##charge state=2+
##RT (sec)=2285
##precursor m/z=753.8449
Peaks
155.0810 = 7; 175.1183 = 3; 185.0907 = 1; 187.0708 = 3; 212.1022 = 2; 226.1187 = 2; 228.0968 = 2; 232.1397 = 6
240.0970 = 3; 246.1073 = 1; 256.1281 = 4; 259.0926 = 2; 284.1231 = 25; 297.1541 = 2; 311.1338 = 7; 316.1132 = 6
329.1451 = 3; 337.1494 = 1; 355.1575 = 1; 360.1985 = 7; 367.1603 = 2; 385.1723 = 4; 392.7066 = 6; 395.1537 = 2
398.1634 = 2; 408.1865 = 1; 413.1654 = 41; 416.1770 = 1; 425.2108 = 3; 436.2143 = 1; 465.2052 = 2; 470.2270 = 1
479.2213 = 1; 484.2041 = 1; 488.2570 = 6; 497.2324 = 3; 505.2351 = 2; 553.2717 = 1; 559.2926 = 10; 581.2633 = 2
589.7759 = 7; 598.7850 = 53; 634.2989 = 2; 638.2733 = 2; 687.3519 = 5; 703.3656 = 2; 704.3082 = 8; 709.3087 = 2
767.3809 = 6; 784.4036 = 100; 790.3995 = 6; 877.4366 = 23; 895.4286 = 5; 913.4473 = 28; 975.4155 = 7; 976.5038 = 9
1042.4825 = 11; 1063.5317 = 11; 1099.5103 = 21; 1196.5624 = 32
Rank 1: [Gln->pyro-Glu]-QGAAPGEEPQAQQGR [probable]
Mods: cyclisation to pyroglutamate on the N-terminus
Error: -7.1 ppm
Matched intensity: 80%
Protein: Crooked neck protein (CHLRE_14g621000v5, A0A2K3CXZ4)
Protein positions: 696-710
Observed mass: 1505.675 Da
Residues the ladder does not order: Q1-A3
Assignments:
784.4036: y7
598.7850: y11++
413.1654: internal PGEE
1196.5624: y11
913.4473: y8
284.1231: internal PGE
1099.5103: y10
1042.4825: y9
559.2926: y5
589.7759: y11-H2O++
155.0810: internal PG
360.1985: y3
311.1338: b4
392.7066: y7++
232.1397: y2
488.2570: y4
767.3809: y7-NH3
316.1132: internal GEE
895.4286: y8-H2O
687.3519: y6
240.0970: b3
175.1183: y1
187.0708: internal GE
425.2108: internal PQAQ
259.0926: internal EE
212.1022: a3
226.1187: internal PQ
638.2733: internal PGEEPQ
634.2989: y12++
297.1541: internal PQA
465.2052: b6
337.1494: internal EPQ-H2O
355.1575: internal EPQ
408.1865: b5
484.2041: internal EEPQ
553.2717: internal PQAQQ

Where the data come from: The sample material stems from Chlamydomonas reinhardtii. Digestion: trypsin. Mass spectrometer: Q Exactive HF.